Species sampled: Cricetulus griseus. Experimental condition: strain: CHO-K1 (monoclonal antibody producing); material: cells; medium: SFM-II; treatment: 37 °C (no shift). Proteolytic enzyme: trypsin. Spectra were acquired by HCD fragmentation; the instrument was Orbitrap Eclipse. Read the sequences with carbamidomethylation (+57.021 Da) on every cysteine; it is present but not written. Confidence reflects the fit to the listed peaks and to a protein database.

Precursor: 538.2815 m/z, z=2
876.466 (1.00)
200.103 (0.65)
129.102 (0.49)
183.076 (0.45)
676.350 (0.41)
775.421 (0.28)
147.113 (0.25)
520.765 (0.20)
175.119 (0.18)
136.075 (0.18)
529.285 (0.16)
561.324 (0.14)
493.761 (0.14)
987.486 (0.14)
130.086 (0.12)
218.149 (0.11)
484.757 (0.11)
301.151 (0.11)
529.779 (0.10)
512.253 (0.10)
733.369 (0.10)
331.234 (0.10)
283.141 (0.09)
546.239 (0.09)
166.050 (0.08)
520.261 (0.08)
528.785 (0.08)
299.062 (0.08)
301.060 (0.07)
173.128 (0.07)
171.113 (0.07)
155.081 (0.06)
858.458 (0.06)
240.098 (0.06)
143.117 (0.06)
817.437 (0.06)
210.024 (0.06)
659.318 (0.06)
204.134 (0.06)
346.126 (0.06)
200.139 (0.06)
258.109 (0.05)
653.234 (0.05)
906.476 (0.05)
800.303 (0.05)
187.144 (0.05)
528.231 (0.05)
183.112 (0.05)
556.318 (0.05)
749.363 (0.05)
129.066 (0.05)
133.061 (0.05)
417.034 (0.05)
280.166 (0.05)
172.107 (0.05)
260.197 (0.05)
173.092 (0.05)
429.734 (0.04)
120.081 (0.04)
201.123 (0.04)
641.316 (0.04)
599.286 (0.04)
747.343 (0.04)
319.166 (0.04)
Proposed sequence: AQTVDTEIAK (near certain, 99%)
Modifications: none
Theoretical neutral mass: 1074.5557 Da
Mass error: -6.7 ppm
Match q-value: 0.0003
Observed mass: 1074.548 Da
Marked peaks: 147.113 = y1+; 218.149 = y2+; 331.234 = y3+; 561.324 = y5+; 676.350 = y6+; 775.421 = y7+; 876.466 = y8+; 200.103 = b2+; 301.151 = b3+; 129.102 = y1-H2O+; 130.086 = y1-NH3+; 200.139 = y2-H2O+; 201.123 = y2-NH3+; 659.318 = y6-NH3+; 858.458 = y8-H2O+; 429.734 = y8-H2O++; 493.761 = y9-H2O++; 183.076 = b2-NH3+; 283.141 = b3-H2O+; 172.107 = a2+; 346.126 = internal DTE